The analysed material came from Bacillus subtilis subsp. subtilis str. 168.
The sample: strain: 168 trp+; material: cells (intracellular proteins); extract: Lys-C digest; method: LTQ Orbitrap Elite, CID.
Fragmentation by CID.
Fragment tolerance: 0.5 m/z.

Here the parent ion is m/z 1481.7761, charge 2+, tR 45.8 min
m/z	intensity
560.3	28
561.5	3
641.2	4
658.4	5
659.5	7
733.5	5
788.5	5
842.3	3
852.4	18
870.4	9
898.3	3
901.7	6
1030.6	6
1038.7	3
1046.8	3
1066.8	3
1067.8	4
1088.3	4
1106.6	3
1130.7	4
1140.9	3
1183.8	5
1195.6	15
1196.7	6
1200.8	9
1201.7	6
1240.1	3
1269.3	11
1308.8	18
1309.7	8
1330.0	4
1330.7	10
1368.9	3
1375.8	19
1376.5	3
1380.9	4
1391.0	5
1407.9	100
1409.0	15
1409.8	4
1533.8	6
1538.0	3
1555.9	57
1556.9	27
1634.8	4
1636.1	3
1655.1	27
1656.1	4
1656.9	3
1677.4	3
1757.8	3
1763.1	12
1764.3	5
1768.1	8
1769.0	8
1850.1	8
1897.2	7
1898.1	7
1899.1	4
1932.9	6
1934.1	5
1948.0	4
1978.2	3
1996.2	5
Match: VLNVGYSHPVEIVPEEGIEIEVPSQTK (0.99)
PTMs: none
Molecular formula: C133H212N32O44
Mass error: +1.4 ppm
Bonds covered: 15 of 26
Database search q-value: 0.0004
Organism: Bacillus subtilis
Residues the ladder does not order: V1-L2, N3-V4, G5-S7, H8-P9, P14-E15, G17-I18, P23-K27
Fragment matches: {"y5": 560.3, "y5 iso1": 561.5, "y6": 659.5, "b7": 733.5, "y7": 788.5, "y8": 901.7, "y9": 1030.6, "a10": 1038.7, "b10": 1066.8, "y11-NH3": 1183.8, "b11": 1195.6, "b11 iso1": 1196.7, "y11": 1200.8, "y11 iso1": 1201.7, "y23^2": 1269.3, "b12": 1308.8, "b12 iso1": 1309.7, "y12": 1330.0, "y25^2": 1375.8, "b13-NH3": 1391.0, "b13": 1407.9, "b13 iso1": 1409.0, "y14-H2O": 1538.0, "y14": 1555.9, "y14 iso1": 1556.9, "y15": 1655.1, "y15 iso1": 1656.1, "b16": 1763.1, "b16 iso1": 1764.3, "y16": 1768.1, "y16 iso1": 1769.0, "y17": 1897.2, "y17 iso1": 1898.1, "y18-H2O": 1978.2, "y18": 1996.2}